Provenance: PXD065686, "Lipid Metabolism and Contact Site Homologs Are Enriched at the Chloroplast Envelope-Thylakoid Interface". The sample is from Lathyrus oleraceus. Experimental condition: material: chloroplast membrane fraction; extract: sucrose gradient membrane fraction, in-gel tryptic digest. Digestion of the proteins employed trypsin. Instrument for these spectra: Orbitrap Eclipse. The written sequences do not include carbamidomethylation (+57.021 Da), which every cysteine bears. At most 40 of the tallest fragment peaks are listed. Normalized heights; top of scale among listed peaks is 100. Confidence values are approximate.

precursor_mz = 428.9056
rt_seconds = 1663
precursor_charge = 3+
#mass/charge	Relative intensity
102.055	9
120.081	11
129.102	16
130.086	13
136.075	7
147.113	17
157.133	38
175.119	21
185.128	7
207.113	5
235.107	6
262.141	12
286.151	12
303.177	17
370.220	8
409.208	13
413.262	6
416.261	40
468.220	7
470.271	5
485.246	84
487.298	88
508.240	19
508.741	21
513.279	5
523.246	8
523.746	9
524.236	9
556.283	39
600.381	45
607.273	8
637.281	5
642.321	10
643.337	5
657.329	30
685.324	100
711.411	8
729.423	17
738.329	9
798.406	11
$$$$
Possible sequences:
* RVNDAEIALQR	secure, 99%
PTMs: none; Elemental formula: C53H93N19O18; Matched intensity: 75%; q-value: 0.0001; Stretches of unproven order: R1-N3
Ions assigned: 175.119 = y1, 303.177 = y2, 416.261 = y3, 487.298 = y4, 600.381 = y5, 729.423 = y6, 370.220 = b3, 485.246 = b4, 556.283 = b5, 685.324 = b6, 798.406 = b7, 286.151 = y2-NH3, 470.271 = y4-NH3, 711.411 = y6-H2O, 120.081 = b2-NH3 2+, 468.220 = b4-NH3, 657.329 = a6, 157.133 = internal IA-CO, 185.128 = internal IA, 102.055 = imm E